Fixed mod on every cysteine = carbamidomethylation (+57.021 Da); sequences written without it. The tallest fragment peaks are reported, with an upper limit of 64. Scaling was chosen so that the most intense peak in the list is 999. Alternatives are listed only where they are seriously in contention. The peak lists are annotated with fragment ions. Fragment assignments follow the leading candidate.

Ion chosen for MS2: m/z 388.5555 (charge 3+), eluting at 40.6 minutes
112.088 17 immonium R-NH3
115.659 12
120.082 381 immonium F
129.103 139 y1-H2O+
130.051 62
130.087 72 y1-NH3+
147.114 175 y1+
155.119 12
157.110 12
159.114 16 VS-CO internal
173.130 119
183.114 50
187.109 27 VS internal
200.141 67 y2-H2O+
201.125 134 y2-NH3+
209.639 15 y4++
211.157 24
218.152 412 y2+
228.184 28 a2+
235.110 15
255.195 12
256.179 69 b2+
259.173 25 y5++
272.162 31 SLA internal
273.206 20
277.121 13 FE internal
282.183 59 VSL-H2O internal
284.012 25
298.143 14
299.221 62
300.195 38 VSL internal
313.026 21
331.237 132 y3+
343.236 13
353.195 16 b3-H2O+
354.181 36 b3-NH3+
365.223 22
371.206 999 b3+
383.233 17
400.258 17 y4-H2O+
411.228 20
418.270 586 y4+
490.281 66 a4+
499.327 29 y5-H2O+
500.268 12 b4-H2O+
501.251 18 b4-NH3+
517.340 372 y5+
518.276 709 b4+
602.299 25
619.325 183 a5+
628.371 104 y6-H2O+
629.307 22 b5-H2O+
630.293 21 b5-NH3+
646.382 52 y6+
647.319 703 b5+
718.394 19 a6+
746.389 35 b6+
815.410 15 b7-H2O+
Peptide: RVDFEVSLAK
Estimated probability: 99%
Mods: none
Calculated mass: 1162.6346 Da
Precursor mass error: +8.6 ppm
Matched intensity: 91%
Cleavages seen: 8 of 9
From protein: Polyunsaturated fatty acid lipoxygenase ALOX15 (ALOX15, P16050)
Residues: 171-180
Species: Homo sapiens

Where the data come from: Material from Homo sapiens was analysed. Proteins were subjected to digestion with trypsin. The method of fragmentation was HCD.